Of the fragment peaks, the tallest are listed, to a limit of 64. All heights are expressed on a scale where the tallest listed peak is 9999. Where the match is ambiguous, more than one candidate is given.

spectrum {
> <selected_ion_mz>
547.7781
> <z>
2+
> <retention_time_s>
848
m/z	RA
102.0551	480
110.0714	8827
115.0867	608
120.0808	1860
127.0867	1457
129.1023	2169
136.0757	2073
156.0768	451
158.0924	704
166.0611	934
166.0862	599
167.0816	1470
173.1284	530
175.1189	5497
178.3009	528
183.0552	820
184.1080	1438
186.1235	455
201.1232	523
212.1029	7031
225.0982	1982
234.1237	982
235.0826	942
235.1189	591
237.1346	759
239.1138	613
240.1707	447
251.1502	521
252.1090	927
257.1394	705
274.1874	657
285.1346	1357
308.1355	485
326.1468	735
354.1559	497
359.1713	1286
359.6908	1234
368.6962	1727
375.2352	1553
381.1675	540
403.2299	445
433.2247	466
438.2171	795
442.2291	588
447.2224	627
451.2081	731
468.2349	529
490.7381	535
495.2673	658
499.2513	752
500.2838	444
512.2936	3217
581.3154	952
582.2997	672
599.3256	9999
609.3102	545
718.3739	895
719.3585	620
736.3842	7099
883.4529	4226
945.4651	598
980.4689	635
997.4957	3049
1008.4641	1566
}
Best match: PNFHSHTVR
Conf.: very strong, 99%
Mods: none | Error: -0.1 ppm | Intensity explained: 75% | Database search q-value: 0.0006 | Measured neutral mass: 1093.542 Da | Residues the ladder does not order: none
What each peak is: 599.3256 y5 | 110.0714 H immonium | 736.3842 y6 | 212.1029 b2 | 175.1189 y1 | 883.4529 y7 | 512.2936 y4 | 997.4957 y8 | 225.0982 int(HS) | 120.0808 F immonium | 368.6962 y6²⁺ | 375.2352 y3 | 184.1080 a2 | 285.1346 int(FH) | 359.1713 b3 | 359.6908 y6-H2O²⁺ | 581.3154 y5-H2O | 718.3739 y6-H2O | 499.2513 y8²⁺ | 326.1468 int(SHT) | 257.1394 int(FH-CO) | 158.0924 y1-NH3 | 582.2997 y5-NH3 | 495.2673 y4-NH3 | 274.1874 y2 | 980.4689 y8-NH3 | 719.3585 y6-NH3 | 239.1138 int(HT) | 442.2291 y7²⁺ | 490.7381 y8-NH3²⁺ | 173.1284 int(TV-CO) | 201.1232 int(TV) | 308.1355 int(SHT-H2O) | 433.2247 y7-H2O²⁺

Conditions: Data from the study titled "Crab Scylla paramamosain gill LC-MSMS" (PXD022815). The sample originates from Scylla paramamosain. The digesting enzyme was trypsin. The measurements used Orbitrap Fusion Lumos as the mass spectrometer and HCD for fragmentation.